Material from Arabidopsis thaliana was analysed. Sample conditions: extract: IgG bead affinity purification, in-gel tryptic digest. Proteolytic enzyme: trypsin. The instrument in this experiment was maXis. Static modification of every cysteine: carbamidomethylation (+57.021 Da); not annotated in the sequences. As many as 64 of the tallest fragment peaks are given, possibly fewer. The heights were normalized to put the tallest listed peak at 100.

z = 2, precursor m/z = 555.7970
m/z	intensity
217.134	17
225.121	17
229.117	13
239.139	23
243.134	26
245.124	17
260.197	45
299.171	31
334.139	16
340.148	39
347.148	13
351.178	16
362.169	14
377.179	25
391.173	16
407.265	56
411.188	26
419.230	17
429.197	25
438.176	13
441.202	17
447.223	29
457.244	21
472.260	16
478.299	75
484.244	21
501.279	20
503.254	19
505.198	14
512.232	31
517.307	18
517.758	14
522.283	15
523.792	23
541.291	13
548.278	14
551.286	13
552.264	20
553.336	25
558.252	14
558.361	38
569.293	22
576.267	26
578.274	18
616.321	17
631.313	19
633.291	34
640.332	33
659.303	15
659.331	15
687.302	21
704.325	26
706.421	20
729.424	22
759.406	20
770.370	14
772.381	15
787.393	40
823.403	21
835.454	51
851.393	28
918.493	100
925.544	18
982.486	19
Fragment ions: 260.197 = y2+ +LK | 407.265 = y3+ +F | 478.299 = y4+ +A | 706.421 = y6+ +LD | 835.454 = y7+ +E | 982.486 = y8+ +M(+15.99) | 633.291 = b5+ | 704.325 = b6+ +A | 851.393 = b7+ +F | 918.493 = y8-CH4SO+ | 569.293 = b5-CH4SO+ | 640.332 = b6-CH4SO+ | 687.302 = b6-NH3+ | 787.393 = b7-CH4SO+ | 377.179 = a3+ | 823.403 = a7+ | 523.792 = p-CH4SO++ | 334.139 = int. DAF | 429.197 = int. ELDA | 447.223 = int. LDAF | 505.198 = int. M(+15.99)ELD
Matches:
- KM(+15.99)ELDAFLK [confident]
Modifications: oxidation on M2
Molecular formula: C50H83N11O15S
Theoretical neutral mass: 1109.5791 Da
Precursor mass error: +0.3 ppm
From protein: ATP synthase subunit alpha, mitochondrial (ATPA, P92549)
Order taken from the database: L4-D5, L8-K9